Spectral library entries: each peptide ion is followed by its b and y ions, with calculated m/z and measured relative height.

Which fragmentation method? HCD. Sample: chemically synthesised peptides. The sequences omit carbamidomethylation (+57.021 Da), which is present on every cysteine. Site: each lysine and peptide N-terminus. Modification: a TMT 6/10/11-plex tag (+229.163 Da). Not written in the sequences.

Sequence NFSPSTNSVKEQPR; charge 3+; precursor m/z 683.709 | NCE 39
{175.119, 37} y1
{272.172, 51} y2
{344.213, 100} b1
{400.230, 54} y3
{443.769, 7} y5(2+)
{491.282, 62} b2
{493.303, 7} y6(2+)
{529.273, 15} y4
{536.819, 23} y7(2+)
{578.314, 83} b3
{593.841, 6} y8(2+)
{644.365, 13} y9(2+)
{675.366, 1} b4
{687.881, 4} y10(2+)
{736.407, 45} y11(2+)
{760.927, 11} b10(2+)
{762.398, 15} b5
{779.923, 27} y12(2+)
{825.449, 20} b11(2+)
{853.457, 17} y13(2+)
{863.446, 8} b6
{886.531, 10} y5
{889.478, 11} b12(2+)
{938.004, 17} b13(2+)
{977.489, 6} b7
{985.599, 3} y6
{1064.521, 4} b8
{1072.631, 8} y7
{1163.589, 3} b9
{1186.674, 4} y8
{1287.722, 3} y9
{1374.754, 1} y10
{1471.807, 6} y11

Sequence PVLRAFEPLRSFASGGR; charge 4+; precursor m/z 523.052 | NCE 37
{175.119, 11} y1
{188.601, 1} y4(2+)
{232.140, 1} y2
{289.162, 5} y3
{348.242, 18} b4(2+)
{349.861, 2} y10(3+)
{376.194, 22} y4
{383.760, 2} b5(2+)
{419.220, 2} y8(2+)
{426.291, 23} b2
{447.231, 25} y5
{457.295, 8} b6(2+)
{470.292, 18} b10(3+)
{475.762, 1} y9(2+)
{499.303, 4} b11(3+)
{521.816, 76} b7(2+)
{524.288, 100} y10(2+)
{548.326, 3} b12(3+)
{555.306, 2} y15(3+)
{570.342, 9} b8(2+)
{572.005, 3} b13(3+)
{588.329, 2} y16(3+)
{588.810, 13} y11(2+)
{594.299, 11} y6
{601.016, 5} b14(3+)
{620.023, 10} b15(3+)
{626.884, 10} b9(2+)
{639.030, 23} b16(3+)
{662.344, 19} y12(2+)
{681.331, 23} y7
{697.862, 29} y13(2+)

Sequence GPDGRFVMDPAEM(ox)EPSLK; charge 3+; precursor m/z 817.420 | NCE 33
{287.192, 2} b1
{337.226, 4} y4(2+)
{356.701, 2} b5(2+)
{376.276, 8} y1
{489.360, 3} y2
{499.271, 12} b3
{545.289, 2} b8(2+)
{576.392, 3} y3
{602.803, 100} b9(2+)
{623.831, 1} y9(2+)
{673.445, 23} y4
{686.848, 2} b11(2+)
{751.369, 6} b12(2+)
{802.487, 3} y5
{824.887, 1} b13(2+)
{889.408, 2} b14(2+)
{949.523, 1} y6
{976.495, 2} y15(2+)
{1204.598, 3} b9
{1246.655, 6} y9

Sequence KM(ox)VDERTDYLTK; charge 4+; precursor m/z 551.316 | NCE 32
{376.276, 9} y1
{474.783, 55} b4(2+)
{477.323, 18} y2
{483.931, 100} b8(3+)
{627.848, 64} y8(2+)
{753.471, 27} y4

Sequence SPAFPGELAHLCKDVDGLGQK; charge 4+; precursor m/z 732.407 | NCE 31
{376.276, 2} y1
{561.356, 2} y3
{610.010, 2} y12(3+)
{618.832, 2} b10(2+)
{632.361, 3} b4
{661.357, 2} b14(3+)
{671.384, 1} y14(3+)
{675.374, 2} b11(2+)
{694.380, 2} b15(3+)
{709.424, 1} y9(2+)
{714.398, 2} y15(3+)
{731.461, 3} y5
{733.405, 100} y16(3+)
{789.440, 5} y10(2+)
{845.982, 3} y11(2+)
{846.488, 4} y6
{914.511, 3} y12(2+)
{915.477, 4} b7
{950.030, 1} y13(2+)
{1099.599, 2} b9

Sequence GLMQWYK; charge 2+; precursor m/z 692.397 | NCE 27
{287.192, 37} b1
{376.276, 98} y1
{400.276, 93} b2
{531.316, 74} b3
{539.339, 94} y2
{659.375, 100} b4
{725.418, 81} y3
{845.454, 56} b5
{853.477, 49} y4
{984.517, 51} y5
{1008.517, 32} b6
{1097.602, 13} y6

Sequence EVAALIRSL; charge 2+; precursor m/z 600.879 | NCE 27
{132.102, 1} y1
{219.134, 12} y2
{359.213, 35} b1
{375.235, 4} y3
{458.281, 16} b2
{488.319, 3} y4
{491.816, 100} b7(2+)
{529.318, 11} b3
{535.332, 28} b8(2+)
{672.440, 6} y6
{713.440, 18} b5
{743.477, 10} y7
{826.524, 9} b6
{842.546, 13} y8

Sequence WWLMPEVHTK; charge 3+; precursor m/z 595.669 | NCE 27
{307.695, 97} y3(2+)
{357.229, 66} y4(2+)
{376.276, 38} y1
{416.250, 9} b1
{470.277, 81} y6(2+)
{477.323, 100} y2
{535.797, 10} y7(2+)
{592.339, 3} y8(2+)
{602.329, 13} b2
{614.382, 74} y3
{654.842, 37} b8(2+)
{685.379, 7} y9(2+)
{705.366, 14} b9(2+)
{713.451, 10} y4
{715.413, 40} b3
{842.493, 4} y5
{846.453, 66} b4
{939.546, 14} y6
{1070.587, 1} y7
{1072.549, 33} b6
{1171.617, 22} b7